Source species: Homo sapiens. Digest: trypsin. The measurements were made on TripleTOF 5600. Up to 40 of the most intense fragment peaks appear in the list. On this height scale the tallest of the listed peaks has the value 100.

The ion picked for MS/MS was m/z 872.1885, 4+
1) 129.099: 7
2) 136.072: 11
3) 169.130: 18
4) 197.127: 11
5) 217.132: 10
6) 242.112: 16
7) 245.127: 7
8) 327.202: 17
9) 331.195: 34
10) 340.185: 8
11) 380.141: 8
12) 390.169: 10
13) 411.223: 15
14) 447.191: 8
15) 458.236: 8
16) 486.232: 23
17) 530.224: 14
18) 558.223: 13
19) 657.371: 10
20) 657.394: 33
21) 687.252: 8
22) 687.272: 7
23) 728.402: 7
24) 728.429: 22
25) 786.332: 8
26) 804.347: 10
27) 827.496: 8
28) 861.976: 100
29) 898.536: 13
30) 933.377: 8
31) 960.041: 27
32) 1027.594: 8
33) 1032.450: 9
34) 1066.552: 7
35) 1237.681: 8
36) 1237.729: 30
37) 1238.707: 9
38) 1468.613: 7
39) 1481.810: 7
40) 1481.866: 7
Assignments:
ion	m/z
y3	331.20
y6	657.39
y7	728.43
y8	827.50
y9	898.54
y10	1027.59
y12	1237.73
y14	1481.81
y17^2+	861.98
y19^2+	960.04
b7	804.35
b8	933.38
b9	1032.45
b13	1468.61
b5-18	558.22
b6-18	687.27
b7-18	786.33
int. VP	197.13
int. PF-28	217.13
int. PGS	242.11
int. PF	245.13
int. PTK	327.20
int. PLE	340.19
int. PYE	390.17
int. PLEA	411.22
int. EGPY	447.19
int. PGSPF	486.23
Peptide call: EEGPYEVEVTYDGVPVPGSPFPLEAVAPTKPSK [90%]
Modifications: none
Chemical formula: C160H241N35O52
Precursor mass error: -1.2 ppm
Intensity explained: 79%
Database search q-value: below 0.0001
Protein: Filamin-A (FLNA, P21333)
Residues the ladder does not order: E1-V7, T10-G13, P15-V16, P17-S19, P20-F21, P22-L23, P28-K30, P31-K33